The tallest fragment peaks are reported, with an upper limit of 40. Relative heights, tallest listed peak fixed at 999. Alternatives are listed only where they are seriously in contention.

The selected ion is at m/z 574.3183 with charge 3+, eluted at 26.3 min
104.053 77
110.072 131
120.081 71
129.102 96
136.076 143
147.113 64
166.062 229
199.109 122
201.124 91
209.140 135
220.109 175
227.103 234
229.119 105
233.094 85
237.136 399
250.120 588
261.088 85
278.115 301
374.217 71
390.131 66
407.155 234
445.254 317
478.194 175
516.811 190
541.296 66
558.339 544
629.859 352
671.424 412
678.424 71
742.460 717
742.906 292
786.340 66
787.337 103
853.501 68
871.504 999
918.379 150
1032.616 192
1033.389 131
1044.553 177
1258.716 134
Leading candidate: VHPEPEPEKLSALFK
Reliability: fairly confident
Modifications: none; Calculated mass: 1719.9196 Da; Mass error: +7.8 ppm; Matched intensity: 25%; Bond coverage: 6 of 14; From protein: Ribonuclease R (rnr, Q728Y5)
Labelled peaks:
104.053 77 unknown
110.072 131 imm. H
120.081 71 imm. F
129.102 96 y(1)-H2O
136.076 143 unknown
147.113 64 y(1)
166.062 229 unknown
199.109 122 unknown
201.124 91 unknown
209.140 135 a(2)
220.109 175 unknown
227.103 234 unknown
229.119 105 unknown
233.094 85 unknown
237.136 399 b(2)
250.120 588 unknown
261.088 85 unknown
278.115 301 unknown
374.217 71 unknown
390.131 66 unknown
407.155 234 unknown
445.254 317 unknown
478.194 175 unknown
516.811 190 y(9)^2
541.296 66 y(14)^3
558.339 544 unknown
629.859 352 y(11)^2
671.424 412 unknown
678.424 71 y(6)
742.460 717 unknown
742.906 292 y(13)^2
786.340 66 unknown
787.337 103 unknown
853.501 68 unknown
871.504 999 unknown
918.379 150 unknown
1032.616 192 y(9)
1033.389 131 unknown
1044.553 177 unknown
1258.716 134 y(11)
Likely co-fragmented peptide: NYEAILAQAR (2+, m/z 574.81): b(2) 278.115, y(3) 374.217, b(3) 407.155, y(4) 445.254, b(4) 478.194, y(5) 558.339, y(6) 671.424, y(7) 742.460, y(8) 871.504

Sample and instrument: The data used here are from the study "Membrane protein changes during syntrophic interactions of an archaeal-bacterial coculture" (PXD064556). Organisms in this study: Nitratidesulfovibrio vulgaris str. Hildenborough and Methanococcus maripaludis S2. Experimental condition: material: whole cells; medium: CCMA medium, anaerobic, 37 °C; time: stationary phase. Cleavage enzyme: trypsin. Spectra were recorded on Orbitrap Exploris 480 using HCD fragmentation.